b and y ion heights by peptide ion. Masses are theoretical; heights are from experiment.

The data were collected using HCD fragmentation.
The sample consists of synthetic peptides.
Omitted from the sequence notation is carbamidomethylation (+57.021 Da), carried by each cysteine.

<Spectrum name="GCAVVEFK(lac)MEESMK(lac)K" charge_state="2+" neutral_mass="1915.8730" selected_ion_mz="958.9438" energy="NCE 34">
<mz_array>147.113 289.096 347.229 388.165 478.269 565.301 694.344 823.387 954.427 1154.543 1301.612 1430.654 1529.723 1628.791</mz_array>
<intensity_array>39 16 92 10 23 66 57 38 81 74 69 100 78 12</intensity_array>
<ion>"y1" "b3" "y2" "b4" "y3" "y4" "y5" "y6" "y7" "y8" "y9" "y10" "y11" "y12"</ion>
</Spectrum>

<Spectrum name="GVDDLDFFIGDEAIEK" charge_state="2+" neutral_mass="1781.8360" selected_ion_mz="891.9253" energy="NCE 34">
<mz_array>147.113 157.097 272.124 276.155 387.151 389.239 460.277 500.235 589.319 615.262 704.346 761.368 874.452 909.399 1021.520 1168.589 1283.615 1396.699 1626.753</mz_array>
<intensity_array>19 50 30 32 38 25 39 12 31 13 15 100 59 3 59 35 40 8 5</intensity_array>
<ion>"y1" "b2" "b3" "y2" "b4" "y3" "y4" "b5" "y5" "b6" "y6" "y7" "y8" "b8" "y9" "y10" "y11" "y12" "y14"</ion>
</Spectrum>

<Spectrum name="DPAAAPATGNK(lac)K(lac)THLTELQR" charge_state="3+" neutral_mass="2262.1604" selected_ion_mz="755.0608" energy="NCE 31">
<mz_array>175.119 213.087 284.124 303.178 355.161 416.262 426.198 448.751 499.275 523.251 545.304 594.288 599.333 633.820 646.352 699.391 752.357 759.436 784.923 809.415 835.447 870.966 896.495 919.492 955.010 990.529 997.543 1026.048 1066.516 1197.659 1397.775 1511.818 1568.839 1740.924</mz_array>
<intensity_array>15 22 64 3 61 9 47 1 1 1 5 1 1 1 13 2 1 9 8 1 15 9 10 100 23 8 12 2 1 8 3 3 3 1</intensity_array>
<ion>"y1" "b2" "b3" "y2" "b4" "y3" "b5" "y7++" "y8++" "b6" "y4" "b7" "y9++" "b12++" "y5" "y10++" "b9" "y6" "y12++" "b15++" "y13++" "y14++" "y7" "y15++" "y16++" "y17++" "y8" "y18++" "b11" "y9" "y10" "y11" "y12" "y14"</ion>
</Spectrum>

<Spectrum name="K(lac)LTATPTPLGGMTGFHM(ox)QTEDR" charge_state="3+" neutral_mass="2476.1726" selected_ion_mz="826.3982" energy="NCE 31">
<mz_array>175.119 290.146 314.207 415.255 466.698 486.292 498.292 520.236 540.232 587.340 648.295 684.393 684.787 713.298 741.809 773.403 785.440 798.351 846.877 897.401 915.450 932.389 945.927 979.479 996.451 1031.970 1079.458 1082.494 1094.524 1109.620 1136.479 1139.036 1237.527 1368.567 1425.589 1482.610 1595.694 1692.747 1793.795 1890.847</mz_array>
<intensity_array>49 16 63 58 3 19 4 9 7 12 16 2 3 1 4 1 3 4 100 8 1 6 47 1 11 9 3 14 2 1 5 3 4 4 5 12 2 3 1 4</intensity_array>
<ion>"y1" "y2" "b2" "b3" "y7++" "b4" "b9++" "y4" "y8++" "b5" "y5" "b6" "y11++" "y12++" "y13++" "b15++" "b7" "y14++" "y15++" "y16++" "b17++" "y7" "y17++" "b18++" "y18++" "y19++" "y8" "y20++" "b20++" "b11" "y9" "y21++" "y10" "y11" "y12" "y13" "y14" "y15" "y16" "y17"</ion>
</Spectrum>

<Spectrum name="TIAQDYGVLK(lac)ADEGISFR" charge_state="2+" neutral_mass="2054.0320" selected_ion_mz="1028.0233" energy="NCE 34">
<mz_array>175.119 215.139 286.176 322.187 409.219 529.262 579.325 708.367 823.394 894.432 1094.548 1207.632 1306.700 1363.722 1641.812</mz_array>
<intensity_array>71 92 22 27 60 17 53 86 33 82 71 100 26 64 19</intensity_array>
<ion>"y1" "b2" "b3" "y2" "y3" "b5" "y5" "y6" "y7" "y8" "y9" "y10" "y11" "y12" "y14"</ion>
</Spectrum>

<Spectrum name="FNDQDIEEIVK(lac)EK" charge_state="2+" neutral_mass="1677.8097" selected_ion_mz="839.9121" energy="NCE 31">
<mz_array>147.113 276.155 377.146 476.271 575.340 620.231 709.357 733.315 817.467 946.509 1059.593 1174.620 1417.706 1531.749</mz_array>
<intensity_array>100 33 39 54 54 3 29 26 28 58 41 35 40 8</intensity_array>
<ion>"y1" "y2" "b3" "y3" "y4" "b5" "y11++" "b6" "y6" "y7" "y8" "y9" "y11" "y12"</ion>
</Spectrum>

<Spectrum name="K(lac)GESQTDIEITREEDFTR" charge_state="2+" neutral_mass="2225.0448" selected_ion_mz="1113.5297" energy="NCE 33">
<mz_array>175.119 258.145 276.167 387.187 423.235 474.219 538.262 602.278 667.305 704.857 796.347 812.894 876.924 920.440 1060.479 1408.707 1803.824</mz_array>
<intensity_array>34 15 10 19 100 8 15 5 15 79 8 6 6 26 7 10 34</intensity_array>
<ion>"y1" "b2" "y2" "b3" "y3" "b4" "y4" "b5" "y5" "y11++" "y6" "y13++" "y14++" "y15++" "b9" "y11" "b15"</ion>
</Spectrum>

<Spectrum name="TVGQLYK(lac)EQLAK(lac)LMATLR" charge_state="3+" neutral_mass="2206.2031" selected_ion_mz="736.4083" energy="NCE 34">
<mz_array>175.119 201.123 258.145 288.203 386.203 389.251 431.737 452.768 460.288 499.287 591.328 616.830 662.351 704.412 862.467 904.528 975.566 991.509 1088.650 1119.568 1216.708 1232.652 1303.689 1345.751 1545.867</mz_array>
<intensity_array>21 23 3 8 12 19 3 6 45 10 99 4 13 100 9 76 82 8 32 13 11 9 17 14 5</intensity_array>
<ion>"y1" "b2" "b3" "y2" "b4" "y3" "b7++" "y7++" "y4" "b5" "y5" "b10++" "b6" "y6" "b7" "y7" "y8" "b8" "y9" "b9" "y10" "b10" "b11" "y11" "y12"</ion>
</Spectrum>

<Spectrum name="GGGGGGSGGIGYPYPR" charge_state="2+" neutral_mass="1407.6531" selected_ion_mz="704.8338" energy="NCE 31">
<mz_array>115.050 172.072 175.119 229.093 272.172 286.115 343.136 430.168 435.235 490.253 532.288 533.769 544.211 657.295 676.323 695.351 714.317 752.373 865.457 877.380 922.478 974.433 979.500 1066.532 1123.553 1137.496 1180.575 1237.596 1294.617</mz_array>
<intensity_array>9 5 100 17 35 11 10 10 8 1 83 1 6 3 10 26 2 73 9 1 24 3 38 27 29 2 5 6 3</intensity_array>
<ion>"b2" "b3" "y1" "b4" "y2" "b5" "b6" "b7" "y3" "y9++" "y4" "y10++" "b9" "b10" "y15++" "y5" "b11" "y6" "y7" "b12" "y8" "b13" "y9" "y10" "y11" "b14" "y12" "y13" "y14"</ion>
</Spectrum>

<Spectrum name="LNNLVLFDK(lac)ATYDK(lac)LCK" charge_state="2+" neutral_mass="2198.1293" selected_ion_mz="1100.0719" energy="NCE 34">
<mz_array>147.113 228.134 342.177 455.261 554.330 667.414</mz_array>
<intensity_array>5 82 100 21 9 2</intensity_array>
<ion>"y1" "b2" "b3" "b4" "b5" "b6"</ion>
</Spectrum>

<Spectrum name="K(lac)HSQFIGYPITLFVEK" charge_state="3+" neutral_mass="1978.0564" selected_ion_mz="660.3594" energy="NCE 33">
<mz_array>147.113 276.155 277.140 338.182 350.674 375.224 425.214 435.727 473.784 517.259 522.292 553.273 635.376 700.341 736.424 813.425 849.508 870.447 946.561 1033.510 1109.624 1166.646</mz_array>
<intensity_array>7 12 4 33 2 14 8 5 39 2 26 24 13 60 79 17 29 80 100 30 4 15</intensity_array>
<ion>"y1" "y2" "b4++" "b2" "b5++" "y3" "b3" "b7++" "y8++" "b8++" "y4" "b4" "y5" "b5" "y6" "b6" "y7" "b7" "y8" "b8" "y9" "y10"</ion>
</Spectrum>